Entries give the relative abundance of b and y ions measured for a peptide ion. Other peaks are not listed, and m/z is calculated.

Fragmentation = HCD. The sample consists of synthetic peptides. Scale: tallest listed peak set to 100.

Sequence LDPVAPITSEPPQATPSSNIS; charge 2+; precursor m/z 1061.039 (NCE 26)
326.171, int 7 = b3
425.239, int 8 = b4
496.277, int 49 = b5
593.329, int 5 = b6
604.294, int 62 = y6
705.341, int 19 = y7
706.413, int 9 = b7
776.378, int 5 = y8
807.461, int 6 = b8
894.493, int 7 = b9
1001.490, int 4 = y10
1023.536, int 38 = b10
1098.543, int 100 = y11
1227.585, int 5 = y12
1415.665, int 6 = y14
1416.737, int 11 = b14
1517.785, int 21 = b15
1625.802, int 16 = y16
1696.839, int 6 = y17

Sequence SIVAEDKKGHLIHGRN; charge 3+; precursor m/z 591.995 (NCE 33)
133.061, int 51 = y1
201.123, int 71 = b2
300.192, int 14 = b3
346.183, int 23 = y3
452.249, int 12 = y8^2
483.242, int 21 = y4
580.344, int 27 = y10^2
596.326, int 20 = y5
637.857, int 24 = y11^2
702.379, int 23 = y12^2
737.897, int 95 = y13^2
787.432, int 100 = y14^2
903.491, int 24 = y8

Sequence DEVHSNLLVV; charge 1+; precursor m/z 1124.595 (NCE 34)
217.155, int 1 = y2
245.077, int 10 = b2
330.239, int 1 = y3
344.145, int 3 = b3
481.204, int 68 = b4
568.236, int 46 = b5
682.279, int 63 = b6
781.457, int 7 = y7
795.363, int 100 = b7
908.447, int 46 = b8
1007.516, int 15 = b9

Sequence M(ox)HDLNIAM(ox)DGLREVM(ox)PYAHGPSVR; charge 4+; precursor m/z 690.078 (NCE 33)
175.119, int 17 = y1
257.110, int 9 = b4^2
285.102, int 44 = b2
314.131, int 2 = b5^2
326.680, int 55 = y6^2
362.198, int 12 = y7^2
370.673, int 4 = b6^2
400.129, int 24 = b3
406.192, int 5 = b7^2
458.272, int 32 = y4
492.257, int 21 = y9^2
510.234, int 4 = b13^3
513.213, int 10 = b4
515.294, int 100 = y5
543.284, int 2 = y14^3
562.291, int 27 = y15^3
565.774, int 4 = y10^2
615.308, int 3 = y11^2
627.255, int 19 = b5
652.353, int 76 = y6
673.324, int 10 = y18^3
700.326, int 3 = b12^2
711.019, int 4 = y19^3
723.390, int 43 = y7
740.340, int 17 = b6
749.033, int 7 = y20^3
764.848, int 9 = b13^2
786.728, int 6 = y21^3
814.382, int 16 = b14^2
825.070, int 10 = y22^3
842.933, int 12 = y15^2
870.757, int 4 = y23^3
886.453, int 8 = y8
887.900, int 21 = b15^2
900.446, int 9 = y16^2
973.964, int 8 = y17^2
983.506, int 24 = y9
1009.483, int 17 = y18^2

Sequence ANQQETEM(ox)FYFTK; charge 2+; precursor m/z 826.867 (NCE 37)
147.113, int 50 = y1
186.087, int 56 = b2
248.160, int 95 = y2
314.146, int 47 = b3
395.229, int 100 = y3
442.204, int 9 = b4
558.292, int 60 = y4
571.247, int 6 = b5
672.295, int 1 = b6
705.361, int 32 = y5
801.337, int 2 = b7
852.396, int 15 = y6
948.373, int 1 = b8
981.439, int 8 = y7
1082.486, int 11 = y8
1211.529, int 9 = y9
1339.588, int 2 = y10

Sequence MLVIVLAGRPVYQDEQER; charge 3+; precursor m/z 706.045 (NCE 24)
175.119, int 4 = y1
245.132, int 39 = b2
344.200, int 37 = b3
457.284, int 22 = b4
556.353, int 15 = b5
561.263, int 4 = y4
582.270, int 3 = y9^2
660.321, int 8 = y10^2
669.437, int 6 = b6
676.290, int 3 = y5
688.831, int 88 = y11^2
724.350, int 73 = y12^2
740.474, int 4 = b7
780.892, int 100 = y13^2
830.426, int 94 = y14^2
886.968, int 89 = y15^2
936.502, int 55 = y16^2
967.412, int 2 = y7
971.509, int 2 = b17^2
993.044, int 6 = y17^2
1163.533, int 4 = y9

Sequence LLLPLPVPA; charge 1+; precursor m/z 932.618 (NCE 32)
187.108, int 100 = y2
227.175, int 24 = b2
286.176, int 1 = y3
340.259, int 7 = b3
383.229, int 17 = y4
437.312, int 14 = b4
496.313, int 1 = y5
550.396, int 2 = b5
593.366, int 7 = y6
647.449, int 1 = b6
706.450, int 1 = y7
746.517, int 1 = b7
843.570, int 1 = b8

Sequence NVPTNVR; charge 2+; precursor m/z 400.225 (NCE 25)
175.119, int 2 = y1
214.119, int 13 = b2
293.669, int 48 = y5^2
343.203, int 1 = y6^2
388.230, int 2 = y3
412.219, int 1 = b4
489.278, int 5 = y4
586.331, int 100 = y5

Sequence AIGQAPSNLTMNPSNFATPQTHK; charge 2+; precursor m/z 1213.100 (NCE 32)
147.113, int 2 = y1
185.128, int 15 = b2
242.150, int 3 = b3
284.172, int 12 = y2
370.208, int 14 = b4
385.219, int 15 = y3
441.246, int 20 = b5
513.278, int 10 = y4
538.298, int 2 = b6
610.331, int 100 = y5
625.330, int 2 = b7
671.331, int 1 = y12^2
711.378, int 24 = y6
739.373, int 4 = b8
782.416, int 15 = y7
852.457, int 8 = b9
929.484, int 11 = y8
944.455, int 2 = y17^2
953.505, int 3 = b10
992.981, int 15 = y18^2
1028.500, int 7 = y19^2
1043.527, int 7 = y9
1084.546, int 3 = b11
1121.039, int 2 = y21^2
1130.559, int 5 = y10
1198.589, int 5 = b12
1227.612, int 62 = y11
1341.655, int 22 = y12
1472.695, int 13 = y13
1573.743, int 16 = y14
1686.827, int 5 = y15
1800.870, int 2 = y16
1887.902, int 1 = y17
1984.955, int 12 = y18

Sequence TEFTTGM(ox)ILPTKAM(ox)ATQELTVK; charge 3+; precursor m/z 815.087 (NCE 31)
147.113, int 53 = y1
231.098, int 100 = b2
246.181, int 12 = y2
347.229, int 17 = y3
378.166, int 15 = b3
460.313, int 10 = y4
717.387, int 61 = y13^2
773.929, int 25 = y14^2
830.471, int 10 = y15^2
932.500, int 21 = y17^2
983.023, int 25 = y18^2
1033.547, int 23 = y19^2
1107.081, int 25 = y20^2
1107.571, int 31 = y10
1433.767, int 26 = y13

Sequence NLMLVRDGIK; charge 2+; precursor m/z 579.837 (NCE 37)
147.113, int 27 = y1
228.134, int 43 = b2
260.197, int 3 = y2
317.218, int 13 = y3
344.211, int 1 = y6^2
359.175, int 19 = b3
400.753, int 2 = y7^2
432.245, int 4 = y4
466.273, int 10 = y8^2
472.259, int 2 = b4
522.815, int 5 = y9^2
571.327, int 7 = b5
588.346, int 12 = y5
687.415, int 31 = y6
727.428, int 2 = b6
800.499, int 64 = y7
842.455, int 11 = b7
899.477, int 13 = b8
931.539, int 100 = y8
1012.561, int 5 = b9
1044.623, int 4 = y9

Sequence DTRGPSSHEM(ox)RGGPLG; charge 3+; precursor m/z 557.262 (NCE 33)
217.082, int 12 = b2
286.176, int 9 = y3
373.183, int 7 = b3
419.694, int 52 = b8^2
430.204, int 5 = b4
484.215, int 41 = b9^2
485.232, int 83 = y9^2
527.257, int 18 = b5
528.748, int 12 = y10^2
556.320, int 8 = y6
614.289, int 14 = b6
635.783, int 15 = b11^2
649.301, int 13 = y13^2
692.805, int 100 = b13^2
701.321, int 53 = b7
703.356, int 29 = y7
832.398, int 37 = y8
838.380, int 6 = b8

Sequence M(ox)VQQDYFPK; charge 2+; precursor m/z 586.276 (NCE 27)
147.113, int 9 = y1
244.166, int 100 = y2
247.111, int 42 = b2
375.170, int 26 = b3
391.234, int 28 = y3
399.195, int 1 = y6^2
463.224, int 9 = y7^2
503.228, int 5 = b4
512.759, int 2 = y8^2
618.255, int 10 = b5
669.324, int 22 = y5
781.319, int 10 = b6
797.383, int 46 = y6
925.441, int 96 = y7
928.387, int 10 = b7
1024.510, int 13 = y8

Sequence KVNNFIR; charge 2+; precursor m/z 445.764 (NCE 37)
175.119, int 100 = y1
228.171, int 3 = b2
288.203, int 7 = y2
435.271, int 26 = y3
456.257, int 12 = b4
716.409, int 7 = b6